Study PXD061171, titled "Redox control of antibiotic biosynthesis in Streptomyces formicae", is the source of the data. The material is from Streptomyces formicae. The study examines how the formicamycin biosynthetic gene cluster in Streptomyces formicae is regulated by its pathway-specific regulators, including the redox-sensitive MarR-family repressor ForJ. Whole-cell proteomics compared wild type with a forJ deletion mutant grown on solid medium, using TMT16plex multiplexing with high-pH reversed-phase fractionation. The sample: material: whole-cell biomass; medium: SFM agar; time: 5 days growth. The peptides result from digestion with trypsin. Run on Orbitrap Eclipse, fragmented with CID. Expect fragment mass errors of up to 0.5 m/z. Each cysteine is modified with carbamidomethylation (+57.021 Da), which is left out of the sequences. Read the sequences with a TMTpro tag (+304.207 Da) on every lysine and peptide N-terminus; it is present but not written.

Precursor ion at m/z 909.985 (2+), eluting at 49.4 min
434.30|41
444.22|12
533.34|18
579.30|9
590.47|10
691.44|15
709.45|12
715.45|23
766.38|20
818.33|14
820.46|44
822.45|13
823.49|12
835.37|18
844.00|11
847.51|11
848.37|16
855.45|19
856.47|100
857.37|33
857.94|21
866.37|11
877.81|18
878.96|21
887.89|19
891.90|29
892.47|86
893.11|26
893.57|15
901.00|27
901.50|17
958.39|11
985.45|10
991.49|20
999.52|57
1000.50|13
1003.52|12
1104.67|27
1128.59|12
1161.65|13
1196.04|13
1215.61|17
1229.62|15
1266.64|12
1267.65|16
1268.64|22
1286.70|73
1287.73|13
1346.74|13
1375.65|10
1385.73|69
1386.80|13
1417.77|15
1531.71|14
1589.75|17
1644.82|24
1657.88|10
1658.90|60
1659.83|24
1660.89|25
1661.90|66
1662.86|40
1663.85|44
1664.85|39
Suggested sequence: EVGTEGNLGGQAQVR
Probability: 99%
Lower-ranked matches: n/a
Molecular formula: C69[13C]7H128N22[15N]2O27
Calculated mass: 1817.9556 Da
Organism: Streptomyces formicae
Stretches of unproven order: G6-N7, G10-Q11, Q13-V14
Annotation: 434.30 [b1], 533.34 [b2], 590.47 [b3], 691.44 [b4], 715.45 [y7], 820.46 [b5], 901.00 [precursor-H2O++], 991.49 [b7], 999.52 [y10], 1000.50 [y10 M+1], 1104.67 [b8], 1128.59 [y11], 1161.65 [b9], 1229.62 [y12], 1268.64 [y13-H2O], 1286.70 [y13], 1287.73 [y13 M+1], 1346.74 [b11], 1385.73 [y14], 1386.80 [y14 M+1], 1417.77 [b12], 1644.82 [b14]